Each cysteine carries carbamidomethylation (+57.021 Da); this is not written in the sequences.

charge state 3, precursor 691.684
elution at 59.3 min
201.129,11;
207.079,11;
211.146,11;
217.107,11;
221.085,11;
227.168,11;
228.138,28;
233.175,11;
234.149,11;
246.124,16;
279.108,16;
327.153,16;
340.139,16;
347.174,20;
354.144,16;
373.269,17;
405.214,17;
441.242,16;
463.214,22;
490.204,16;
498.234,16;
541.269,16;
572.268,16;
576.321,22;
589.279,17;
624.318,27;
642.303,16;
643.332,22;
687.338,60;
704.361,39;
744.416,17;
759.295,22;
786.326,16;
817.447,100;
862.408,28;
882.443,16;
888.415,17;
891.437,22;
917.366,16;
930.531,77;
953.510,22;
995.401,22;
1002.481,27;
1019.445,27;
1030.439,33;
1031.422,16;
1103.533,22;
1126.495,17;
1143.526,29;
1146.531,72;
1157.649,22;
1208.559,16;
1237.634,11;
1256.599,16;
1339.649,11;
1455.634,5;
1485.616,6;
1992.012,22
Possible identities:
1. INGATCNNANILLQIDNSK (highly likely)
Mods: only the fixed ones | Elemental formula: C85H145N27O31S | Share of listed intensity explained: 35% | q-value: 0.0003 | Stretches of unproven order: I1-N2, G3-A9, Q14-I15, D16-N17, S18-K19
Annotation: 234.15 (y(2) +SK); 463.21 (y(4) +DN); 704.36 (y(6) +QI); 817.45 (y(7) +L); 930.53 (y(8) +L); 1157.65 (y(10) +NI); 228.14 (b(2) +IN); 1030.44 (b(10)); 1143.53 (b(11) +I); 1256.60 (b(12) +L); 687.34 (y(6)-NH3); 1126.50 (b(11)-NH3)

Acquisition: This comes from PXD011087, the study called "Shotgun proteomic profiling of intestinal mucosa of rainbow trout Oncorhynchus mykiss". The biological material was derived from Oncorhynchus mykiss. The sample: material: posterior intestinal mucosa; treatment: mock exposure (sterile tryptic soya broth); time: 3 days post exposure; extract: FASP tryptic digest. The proteins were cleaved with trypsin. Measured on TripleTOF 5600.